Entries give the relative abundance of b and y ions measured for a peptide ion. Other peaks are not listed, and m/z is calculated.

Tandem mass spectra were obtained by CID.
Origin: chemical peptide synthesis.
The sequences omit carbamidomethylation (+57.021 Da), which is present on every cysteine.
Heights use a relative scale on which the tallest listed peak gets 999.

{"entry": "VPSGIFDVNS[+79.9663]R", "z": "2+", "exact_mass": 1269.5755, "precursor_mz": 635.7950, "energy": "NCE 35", "x": [197.128, 284.160, 335.631, 341.182, 342.117, 409.166, 454.266, 456.160, 465.708, 494.218, 537.734, 555.229, 586.261, 601.334, 670.256, 716.361, 815.430, 817.324, 929.473, 930.408, 987.430, 1074.462, 1096.471, 1171.514], "rel": [20, 80, 20, 110, 140, 50, 300, 90, 50, 20, 649, 250, 999, 280, 220, 240, 90, 380, 70, 100, 120, 170, 70, 20], "assignment": ["b(2)", "b(3)", "y(5)++", "b(4)", "y(2)", "y(6)++", "b(5)", "y(3)", "y(7)++", "y(8)++", "y(9)++", "y(4)", "y(10)++", "b(6)", "y(5)", "b(7)", "b(8)", "y(6)", "b(9)", "y(7)", "y(8)", "y(9)", "b(10)", "y(10)"]}

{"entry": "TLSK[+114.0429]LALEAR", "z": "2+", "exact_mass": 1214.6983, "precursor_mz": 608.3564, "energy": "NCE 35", "x": [175.119, 215.139, 246.156, 302.171, 375.199, 457.775, 488.283, 501.291, 544.309, 557.833, 559.320, 657.393, 672.404, 728.430, 841.514, 914.542, 970.557, 1001.574, 1041.594], "rel": [10, 50, 190, 20, 250, 80, 280, 999, 90, 70, 420, 170, 350, 180, 180, 90, 150, 260, 70], "assignment": ["y(1)", "b(2)", "y(2)", "b(3)", "y(3)", "y(7)++", "y(4)", "y(8)++", "b(4)", "y(9)++", "y(5)", "b(5)", "y(6)", "b(6)", "b(7)", "y(7)", "b(8)", "y(8)", "b(9)"]}

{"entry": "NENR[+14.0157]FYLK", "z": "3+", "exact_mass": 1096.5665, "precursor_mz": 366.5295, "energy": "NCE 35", "x": [130.602, 147.113, 212.134, 244.093, 260.197, 264.630, 285.668, 338.164, 358.136, 370.726, 419.696, 423.260, 427.748, 476.238, 492.269, 528.253, 570.329], "rel": [30, 50, 60, 160, 200, 80, 40, 90, 420, 30, 70, 230, 999, 40, 749, 10, 70], "assignment": ["y(2)++", "y(1)", "y(3)++", "b(2)", "y(2)", "b(4)++", "y(4)++", "b(5)++", "b(3)", "y(5)++", "b(6)++", "y(3)", "y(6)++", "b(7)++", "y(7)++", "b(4)", "y(4)"]}

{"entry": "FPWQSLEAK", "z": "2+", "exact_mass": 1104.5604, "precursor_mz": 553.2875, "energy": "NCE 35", "x": [218.150, 245.128, 347.193, 431.208, 460.277, 547.309, 559.266, 675.367, 759.382, 861.446, 888.425, 958.499, 959.462], "rel": [485, 200, 57, 571, 143, 342, 29, 428, 57, 999, 571, 171, 143], "assignment": ["y(2)", "b(2)", "y(3)", "b(3)", "y(4)", "y(5)", "b(4)", "y(6)", "b(6)", "y(7)", "b(7)", "y(8)", "b(8)"]}

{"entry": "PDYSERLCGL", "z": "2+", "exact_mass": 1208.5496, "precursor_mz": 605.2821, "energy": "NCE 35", "x": [189.123, 213.087, 349.154, 374.667, 376.150, 417.711, 431.209, 462.238, 463.182, 499.242, 511.224, 539.735, 556.756, 592.225, 618.339, 747.382, 748.326, 834.414, 861.410, 997.477, 1021.441, 1078.462, 1112.504], "rel": [30, 410, 300, 30, 250, 40, 30, 100, 80, 100, 879, 719, 10, 80, 330, 360, 350, 789, 480, 999, 110, 40, 310], "assignment": ["y(2)", "b(2)", "y(3)", "b(6)++", "b(3)", "y(7)++", "b(7)++", "y(4)", "b(4)", "y(8)++", "b(8)++", "b(9)++", "y(9)++", "b(5)", "y(5)", "y(6)", "b(6)", "y(7)", "b(7)", "y(8)", "b(8)", "b(9)", "y(9)"]}